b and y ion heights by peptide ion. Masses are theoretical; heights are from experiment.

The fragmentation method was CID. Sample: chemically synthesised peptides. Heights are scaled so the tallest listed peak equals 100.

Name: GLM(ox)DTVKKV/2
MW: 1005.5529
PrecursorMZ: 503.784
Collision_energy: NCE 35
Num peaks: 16
171.11 13 b2
246.18 35 y2
318.15 13 b3
374.28 22 y3
381.20 4 b7++
418.73 100 y7++
433.18 22 b4
445.24 87 b8++
473.34 22 y4
475.27 13 y8++
534.22 13 b5
574.39 30 y5
633.29 30 b6
689.42 35 y6
836.45 22 y7
889.48 13 b8

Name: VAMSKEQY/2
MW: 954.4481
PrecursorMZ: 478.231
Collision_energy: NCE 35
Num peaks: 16
171.11 30 b2
182.08 14 y1
302.15 6 b3
310.14 2 y2
387.69 9 b7++
389.19 5 b4
393.18 52 y6++
428.70 2 y7++
439.18 1 y3
517.28 2 b5
567.28 8 y4
646.32 3 b6
654.31 40 y5
774.38 27 b7
785.35 100 y6
856.39 13 y7

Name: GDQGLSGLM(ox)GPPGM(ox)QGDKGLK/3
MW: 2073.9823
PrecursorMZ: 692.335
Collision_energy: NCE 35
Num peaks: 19
301.11 1 b3
358.14 3 b4
471.22 8 b5
523.77 3 y10++
558.25 5 b6
572.29 7 y11++
600.81 14 y12++
615.27 1 b7
674.32 18 y13++
728.36 1 b8
730.87 7 y14++
759.38 47 y15++
802.89 100 y16++
859.43 18 y17++
875.39 3 b9
879.89 1 b18++
887.94 55 y18++
932.41 8 b10
951.97 4 y19++

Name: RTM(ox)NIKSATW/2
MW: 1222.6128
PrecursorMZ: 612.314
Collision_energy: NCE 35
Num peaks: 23
205.10 12 y1
306.14 49 y2
316.66 1 b5++
353.20 1 y6++
377.18 2 y3
380.71 1 b6++
405.19 8 b3
410.22 1 y7++
424.23 7 b7++
459.74 16 b8++
464.21 11 y4
483.74 8 y8++
510.27 30 b9++
519.23 42 b4
592.31 20 y5
632.32 100 b5
705.39 3 y6
760.41 68 b6
819.44 2 y7
847.45 16 b7
918.48 50 b8
1019.53 4 b9
1067.52 1 y9

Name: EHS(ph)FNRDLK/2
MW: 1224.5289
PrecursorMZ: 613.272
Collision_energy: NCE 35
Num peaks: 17
260.20 100 y2
266.17 2 y4++
267.11 10 b2
323.19 1 y5++
375.22 11 y3
426.16 3 b6++
480.22 17 y7++
483.68 6 b7++
531.32 4 y4
540.22 14 b8++
548.75 31 y8++
645.37 7 y5
792.44 20 y6
851.32 13 b6
959.43 32 y7
966.35 15 b7
1079.43 6 b8

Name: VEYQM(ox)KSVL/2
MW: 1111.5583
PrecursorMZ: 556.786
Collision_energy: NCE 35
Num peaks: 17
229.12 30 b2
231.17 12 y2
392.18 9 b3
398.19 12 b6++
441.70 61 b7++
442.73 48 y7++
446.30 9 y4
491.24 100 b8++
507.25 6 y8++
520.24 9 b4
593.33 12 y5
667.28 15 b5
721.39 12 y6
795.37 12 b6
882.40 55 b7
884.45 55 y7
981.47 48 b8

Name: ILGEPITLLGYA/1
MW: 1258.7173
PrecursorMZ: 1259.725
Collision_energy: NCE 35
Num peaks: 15
413.24 1 b4
423.22 2 y4
510.29 4 b5
536.31 2 y5
623.38 7 b6
637.36 3 y6
724.42 17 b7
837.51 39 b8
847.49 27 y8
950.59 50 b9
976.53 2 y9
1007.61 26 b10
1033.56 8 y10
1146.64 2 y11
1170.68 100 b11